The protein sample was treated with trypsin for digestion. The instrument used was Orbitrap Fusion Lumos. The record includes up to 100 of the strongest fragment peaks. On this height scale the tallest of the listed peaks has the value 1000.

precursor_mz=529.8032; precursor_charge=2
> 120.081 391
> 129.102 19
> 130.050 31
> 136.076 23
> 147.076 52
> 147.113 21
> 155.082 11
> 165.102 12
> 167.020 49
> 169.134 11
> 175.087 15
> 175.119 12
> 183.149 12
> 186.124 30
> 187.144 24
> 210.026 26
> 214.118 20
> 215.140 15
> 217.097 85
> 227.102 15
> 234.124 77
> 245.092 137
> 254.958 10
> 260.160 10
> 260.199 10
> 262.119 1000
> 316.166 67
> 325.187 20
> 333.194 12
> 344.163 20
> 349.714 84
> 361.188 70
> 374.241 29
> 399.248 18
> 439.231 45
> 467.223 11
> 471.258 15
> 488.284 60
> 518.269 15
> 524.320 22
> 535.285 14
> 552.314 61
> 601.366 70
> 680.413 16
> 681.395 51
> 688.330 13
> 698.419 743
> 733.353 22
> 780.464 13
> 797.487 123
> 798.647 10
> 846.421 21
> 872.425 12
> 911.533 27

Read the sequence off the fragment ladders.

Since the precursor at m/z 529.8032 has charge 2+, its neutral mass is 1057.592 Da.

y fragments, read from the C-terminus, starting with one water and one proton (19.018):
y1 147.113: +128.095 = K
y2 260.199: +113.086 = L/I
y3 374.241: +114.042 = N
y4 488.284: +114.043 = N
y5 601.366: +113.082 = L/I
y6 698.419: +97.053 = P
y7 797.487: +99.068 = V
y8 911.533: +114.046 = N
Beyond the last y ion, up to the whole peptide (MH+): 147.07 = F

b series, N-terminal residue first, counted from a proton (1.007):
b2 262.119: +261.112 = a gap, perhaps F + N
b3 361.188: +99.069 = V

Result: FNVPLNNLK, 1057.592 Da (calculated). The mass differences alone cannot distinguish L from I.

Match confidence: very high, 99%
Annotation: 147.113 = y1 +K; 260.199 = y2 +L; 374.241 = y3 +N; 488.284 = y4 +N; 601.366 = y5 +L; 698.419 = y6 +P; 349.714 = y6^2; 797.487 = y7 +V; 399.248 = y7^2; 911.533 = y8 +N; 262.119 = b2 +FN; 361.188 = b3 +V; 129.102 = y1-18; 471.258 = y4-17; 681.395 = y6-17; 780.464 = y7-17; 245.092 = b2-17; 344.163 = b3-17; 234.124 = a2; 333.194 = a3; 186.124 = int. NV-28; 214.118 = int. NV; 325.187 = int. PLN; 439.231 = int. PLNN; 552.314 = int. PLNNL; 120.081 = immonium F